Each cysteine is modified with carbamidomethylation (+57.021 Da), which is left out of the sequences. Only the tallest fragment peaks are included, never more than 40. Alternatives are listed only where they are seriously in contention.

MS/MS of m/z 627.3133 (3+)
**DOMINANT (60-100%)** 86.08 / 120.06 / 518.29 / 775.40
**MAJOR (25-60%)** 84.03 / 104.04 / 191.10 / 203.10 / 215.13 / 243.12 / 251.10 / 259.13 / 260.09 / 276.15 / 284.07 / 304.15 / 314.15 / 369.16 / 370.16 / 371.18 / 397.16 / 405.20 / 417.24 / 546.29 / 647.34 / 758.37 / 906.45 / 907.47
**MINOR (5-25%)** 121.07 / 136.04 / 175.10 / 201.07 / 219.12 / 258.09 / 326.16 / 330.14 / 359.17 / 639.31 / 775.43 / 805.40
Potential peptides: {"EGDILEAFVMQEIERT": "90%"}
PTMs: none
Molecular formula: C81H130N20O29S
Theoretical neutral mass: 1878.9033 Da
Mass error: +7.8 ppm
Share of listed intensity explained: 30%
Cleavages seen: 6 of 15
Taxon: Bacillus subtilis
Neutral mass: 1878.918 Da
Fragment matches: {"y1": 120.06, "y3++": 203.10, "y4": 518.29, "y5": 647.34, "y6": 775.40, "y7": 906.45, "y6-NH3": 758.37, "b6-H2O": 639.31}

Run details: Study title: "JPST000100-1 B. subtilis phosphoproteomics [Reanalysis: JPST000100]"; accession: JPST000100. Source organism: Bacillus subtilis. Recorded for this sample: extract: phosphopeptide enrichment. The proteins had been digested by trypsin. The spectra were recorded on TripleTOF 5600.